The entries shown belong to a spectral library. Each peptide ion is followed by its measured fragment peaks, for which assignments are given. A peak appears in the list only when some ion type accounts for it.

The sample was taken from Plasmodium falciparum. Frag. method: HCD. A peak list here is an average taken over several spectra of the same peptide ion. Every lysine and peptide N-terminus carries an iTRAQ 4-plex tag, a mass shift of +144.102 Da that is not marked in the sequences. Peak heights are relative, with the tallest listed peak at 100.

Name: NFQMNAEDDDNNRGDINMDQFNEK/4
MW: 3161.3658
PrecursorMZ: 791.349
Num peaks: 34
101.071 13 imm. Q
102.055 14 imm. E
104.053 24 imm. M
145.108 28 intact tag
186.088 5 internal NA
216.098 9 internal DQ-CO
228.135 13 internal IN
229.094 16 internal NN
244.093 20 internal DQ
246.091 15 internal MN
247.075 9 internal MD
259.153 29 b1
262.119 7 internal FN
291.216 100 y1
396.213 11 y5-H2O^2
402.249 32 y2-H2O
406.221 21 b2
420.259 43 y2
506.287 16 a3
517.278 23 y3-NH3
637.327 8 a4
664.347 9 y4-NH3
665.321 31 b4
681.370 65 y4
779.365 33 b5
809.430 20 y5
850.402 20 b6
924.457 21 y6
932.373 16 b15-NH3^2
940.885 50 b15^2
997.424 26 b16^2
1045.936 13 b17-NH3^2
1054.448 44 b17^2
1177.482 17 b19^2
ID confidence: 0.99

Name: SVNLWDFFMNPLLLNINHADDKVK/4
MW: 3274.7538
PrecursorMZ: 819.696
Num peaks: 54
110.071 10 imm. H
145.109 5 intact tag
159.091 17 imm. W
183.150 16 internal PL-CO
211.144 20 internal PL
212.104 5 internal NP
228.135 8 internal NL
246.091 10 internal MN
291.215 26 y1
302.113 7 internal WD
324.228 18 internal PLL
325.187 9 internal NPL
331.210 5 b2
331.746 8 y3^2
341.219 7 internal LLN
389.256 11 y4^2
390.284 8 y2
393.159 6 internal FMN
445.254 25 b3
530.344 9 a4
550.820 8 y7^2
558.337 60 b4
607.841 22 y8^2
626.711 8 y14^3
627.041 17 y14^3 M+1
662.480 14 y3
664.384 9 y9^2
664.883 10 y9^2 M+1
665.384 11 y9^2 M+2
712.887 5 y10-NH3^2
716.424 6 a5
721.406 29 y10^2
744.420 22 b5
769.440 9 y11-NH3^2
777.512 12 y4
777.948 36 y11^2
825.978 8 y12-NH3^2
834.489 37 y12^2
859.445 100 b6
891.027 10 y13^2
891.531 15 y13^2 M+1
930.558 5 y14-H2O^2
931.047 15 y14-NH3^2
939.558 53 y14^2
963.575 18 y6
978.521 9 a7
996.584 11 y15^2
1006.513 67 b7
1062.099 6 y16^2
1100.633 14 y7
1153.577 21 b8
1214.666 17 y8
1441.799 6 y10
1442.818 7 y10 M+1
ID confidence: 0.99